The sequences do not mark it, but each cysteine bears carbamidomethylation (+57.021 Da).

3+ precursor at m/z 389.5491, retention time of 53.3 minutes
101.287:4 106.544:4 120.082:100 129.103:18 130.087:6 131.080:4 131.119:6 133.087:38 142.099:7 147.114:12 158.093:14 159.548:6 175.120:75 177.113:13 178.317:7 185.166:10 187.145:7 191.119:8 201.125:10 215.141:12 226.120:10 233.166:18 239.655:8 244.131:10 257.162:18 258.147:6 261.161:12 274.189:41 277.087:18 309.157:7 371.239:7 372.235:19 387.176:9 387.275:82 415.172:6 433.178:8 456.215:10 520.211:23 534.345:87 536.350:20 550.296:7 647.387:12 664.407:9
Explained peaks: 175.12 y1, 274.19 y2, 387.28 y3, 534.35 y4, 244.13 b2, 520.21 b4, 158.09 y1-NH3, 257.16 y2-NH3, 226.12 b2-H2O, 456.22 b4-CH4SO, 233.17 int(LF-CO), 261.16 int(LF), 277.09 int(M[Oxidation]E), 120.08 F immonium
Likeliest peptide: DKM[Oxidation]ELFLVR (near certain, 98%)
Elemental formula: C52H87N13O15S
Calculated monoisotopic mass: 1165.6165 Da
Mass error: +7.6 ppm
Bonds covered: 6 of 8
Measured neutral mass: 1165.625 Da
Order not fixed by the main ion series: D1-K2, M3-E4

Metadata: The digest was prepared with trypsin. MS2 spectra: HCD, acquired on Orbitrap Fusion Lumos.